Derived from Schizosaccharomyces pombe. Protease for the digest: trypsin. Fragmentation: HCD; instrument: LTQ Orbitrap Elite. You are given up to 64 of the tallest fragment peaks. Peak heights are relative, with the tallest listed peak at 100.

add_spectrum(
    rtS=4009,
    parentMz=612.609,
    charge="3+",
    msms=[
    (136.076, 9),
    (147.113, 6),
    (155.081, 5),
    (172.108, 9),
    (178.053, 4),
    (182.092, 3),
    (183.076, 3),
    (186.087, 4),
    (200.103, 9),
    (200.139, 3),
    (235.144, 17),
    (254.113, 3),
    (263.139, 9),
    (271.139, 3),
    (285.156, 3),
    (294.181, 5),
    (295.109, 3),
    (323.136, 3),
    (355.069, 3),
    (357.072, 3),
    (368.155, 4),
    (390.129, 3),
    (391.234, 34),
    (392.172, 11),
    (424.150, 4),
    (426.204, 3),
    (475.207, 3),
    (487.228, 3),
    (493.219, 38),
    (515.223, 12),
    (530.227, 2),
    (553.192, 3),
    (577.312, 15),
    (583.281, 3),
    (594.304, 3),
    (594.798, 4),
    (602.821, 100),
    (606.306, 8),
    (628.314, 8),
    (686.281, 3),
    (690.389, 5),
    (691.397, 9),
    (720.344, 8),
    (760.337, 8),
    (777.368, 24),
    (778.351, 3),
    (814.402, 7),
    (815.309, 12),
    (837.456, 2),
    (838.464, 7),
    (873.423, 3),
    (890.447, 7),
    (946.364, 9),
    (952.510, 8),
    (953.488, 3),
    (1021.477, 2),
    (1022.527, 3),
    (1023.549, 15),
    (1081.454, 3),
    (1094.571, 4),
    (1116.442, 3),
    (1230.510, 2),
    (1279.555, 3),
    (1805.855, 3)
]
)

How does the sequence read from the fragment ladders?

At charge 3+, a precursor m/z of 612.609 gives a neutral mass of 1834.805 Da.

The y series goes from the C-terminus, and its starting value is water plus a proton (19.018):
y(n) 392.172: +373.154 = a gap of unknown composition
y(n) 493.219: +101.047 = T
y(n) 606.306: +113.087 = L/I
y(n) 720.344: +114.038 = N
y(n) 777.368: +57.024 = G
y(n) 890.447: +113.079 = L/I
y(n) 1021.477: +131.030 = M
y(n) 1279.555: +258.078 = maybe E + E
Delta mass, final y ion to intact peptide (MH+): 556.26 = a gap of unknown composition

b ions in order from the N-terminus, measured from a proton (1.007):
b2 263.139: +262.132 = possibly V + Y (order not shown)
b3 426.204: +163.065 = Y
b5 686.281: +260.077 = possibly E + M (order not shown)
b7 946.364: +260.083 = possibly E + M (order not shown)
b(n) 1230.510: +284.146 = possibly F + H, or Q + R (order not shown)

Across the two ladders, b 426.204 to the complement of y 1279.555: 131.06 = M
Across the two ladders, b 686.281 to the complement of y 1279.555: 129.02 = E
Across the two ladders, b 686.281 to the complement of y 1021.477: 129.06 = E

Partial sequence: <262.132>YMEEMLGNLT<373.154>. L = Leu or Ile.

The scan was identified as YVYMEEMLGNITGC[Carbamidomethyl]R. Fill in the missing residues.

The gap of 262.132 is YV, calculated 262.132.
The gap of 373.154 is GC[Carbamidomethyl]R, calculated 373.153.
Calculated mass 1834.805 Da; observed 1834.805 Da.

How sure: secure
Assigned peaks:
- Imm-Y, 136.076
- a(2), 235.144
- b(2), 263.139
- int. LGN, 285.156
- int. MEE, 390.129
- y(3), 392.172
- int. YME, 424.150
- b(3), 426.204
- y(4)-H2O, 475.207
- y(4), 493.219
- int. YMEE, 553.192
- y(5), 606.306
- b(5), 686.281
- y(6), 720.344
- y(7)-NH3, 760.337
- y(7), 777.368
- y(13)-H2O^2, 778.351
- y(8)-NH3, 873.423
- y(8), 890.447
- b(7), 946.364
- y(9), 1021.477
- b(10), 1230.510
- y(11), 1279.555